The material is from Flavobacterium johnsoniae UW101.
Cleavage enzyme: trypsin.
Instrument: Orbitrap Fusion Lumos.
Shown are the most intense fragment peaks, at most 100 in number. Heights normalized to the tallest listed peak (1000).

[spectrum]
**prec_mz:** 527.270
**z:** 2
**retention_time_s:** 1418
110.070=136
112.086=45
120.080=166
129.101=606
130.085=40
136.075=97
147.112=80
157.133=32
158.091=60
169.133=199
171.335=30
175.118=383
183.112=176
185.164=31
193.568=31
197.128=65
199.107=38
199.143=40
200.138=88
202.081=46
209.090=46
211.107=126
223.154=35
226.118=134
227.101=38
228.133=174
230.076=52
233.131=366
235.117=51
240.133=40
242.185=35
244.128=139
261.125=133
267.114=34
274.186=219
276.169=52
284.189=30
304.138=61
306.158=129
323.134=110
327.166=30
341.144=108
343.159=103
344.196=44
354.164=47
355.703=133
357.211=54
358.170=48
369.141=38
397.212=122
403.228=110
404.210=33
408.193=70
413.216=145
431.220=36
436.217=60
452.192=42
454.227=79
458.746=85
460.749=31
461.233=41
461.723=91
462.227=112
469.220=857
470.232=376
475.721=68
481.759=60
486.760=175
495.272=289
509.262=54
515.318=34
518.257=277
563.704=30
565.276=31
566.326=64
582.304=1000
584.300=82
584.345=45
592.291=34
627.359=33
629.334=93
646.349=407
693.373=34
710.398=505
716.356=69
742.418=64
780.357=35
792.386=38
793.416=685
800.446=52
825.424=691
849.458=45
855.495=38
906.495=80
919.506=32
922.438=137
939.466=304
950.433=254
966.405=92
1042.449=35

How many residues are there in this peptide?
Number of residues: 8.

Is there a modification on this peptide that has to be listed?
Yes, oxidation on M1.

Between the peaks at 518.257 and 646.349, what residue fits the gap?
The step is 128.092; lysine (K) has residue mass 128.095 and matches it.

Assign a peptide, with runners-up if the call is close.
1. M(+15.99)LFKDEVR (0.99)

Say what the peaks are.
112.086,immonium R-NH3
120.080,immonium F
158.091,y1-NH3
175.118,y1
197.128,b2-CH4SO
233.131,a2
261.125,b2
274.186,y2
344.196,b3-CH4SO
397.212,y6(2+)
403.228,y3
408.193,b3
495.272,prec-CH4SO(2+)
518.257,y4
646.349,y5
716.356,b6-CH4SO
780.357,b6
793.416,y6
906.495,y7
Likely also present: LNDKIYMR, charge 2, m/z 526.78; its peaks: b2 228.133, y2 306.158, b3 343.159, y3 469.220, y4 582.304, y5 710.398, y6 825.424, y7 939.466